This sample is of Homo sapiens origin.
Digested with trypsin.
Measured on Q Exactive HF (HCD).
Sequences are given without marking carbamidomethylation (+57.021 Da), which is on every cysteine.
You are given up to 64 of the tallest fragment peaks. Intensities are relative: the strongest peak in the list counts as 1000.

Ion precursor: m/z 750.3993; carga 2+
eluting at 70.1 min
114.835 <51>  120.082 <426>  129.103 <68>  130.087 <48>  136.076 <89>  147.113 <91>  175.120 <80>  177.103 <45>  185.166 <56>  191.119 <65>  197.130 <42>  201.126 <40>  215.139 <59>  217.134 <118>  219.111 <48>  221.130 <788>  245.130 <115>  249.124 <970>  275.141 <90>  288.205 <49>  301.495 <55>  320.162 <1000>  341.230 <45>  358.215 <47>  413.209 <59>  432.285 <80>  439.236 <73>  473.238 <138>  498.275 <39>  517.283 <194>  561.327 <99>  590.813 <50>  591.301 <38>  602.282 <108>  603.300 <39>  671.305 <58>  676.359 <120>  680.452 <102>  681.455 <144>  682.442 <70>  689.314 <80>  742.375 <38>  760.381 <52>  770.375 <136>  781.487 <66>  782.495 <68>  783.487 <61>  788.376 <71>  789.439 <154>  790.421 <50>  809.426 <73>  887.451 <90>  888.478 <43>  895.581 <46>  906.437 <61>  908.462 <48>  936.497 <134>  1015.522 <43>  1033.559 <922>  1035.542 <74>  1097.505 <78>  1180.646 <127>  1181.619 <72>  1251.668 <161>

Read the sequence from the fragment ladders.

A precursor at m/z 750.3993 with charge 2+ means a neutral mass of 1498.784 Da.

The y-ion series, read from the C-terminus, with a start of 19.018 (water plus a proton):
y1 147.113: +128.095 = K
y 432.285: +285.172 = a gap, left open
y 561.327: +129.042 = E
y 676.359: +115.032 = D
y 789.439: +113.080 = L/I
y 936.497: +147.058 = F
y 1033.559: +97.062 = P
y 1251.668: +218.109 = a gap consistent with A + F
From the last y ion to the intact peptide (MH+): 248.12 = a gap consistent with F + T

b ladder as read from the N-terminus, with a proton (1.007) as the base:
b2 249.124: +248.117 = a gap consistent with F + T
b3 320.162: +71.038 = A

The complement of y 1033.559 lies 147.08 from b 320.162: F

From these steps alone: [248.117]AFPFLDE[285.172]K. L stands for leucine or isoleucine, which have the same mass.

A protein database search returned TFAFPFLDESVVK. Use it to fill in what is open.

The gap of 248.117 is TF, calculated 248.116.
The gap of 285.172 is SVV, calculated 285.169.
The whole peptide comes to 1498.771 Da, against 1498.784 measured.

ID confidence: 0.99
Assigned peaks: 120.082 = imm. F, 129.103 = y1-H2O+, 130.087 = y1-NH3+, 147.113 = y1+, 217.134 = internal-FP-CO, 221.130 = a2+, 245.130 = internal-FP, 249.124 = b2+, 320.162 = b3+, 358.215 = internal-PFL, 432.285 = y4+, 473.238 = internal-PFLD, 517.283 = y9++, 561.327 = y5+, 590.813 = y10++, 602.282 = internal-PFLDE, 676.359 = y6+, 689.314 = internal-PFLDES, 789.439 = y7+, 936.497 = y8+, 1033.559 = y9+, 1251.668 = y11+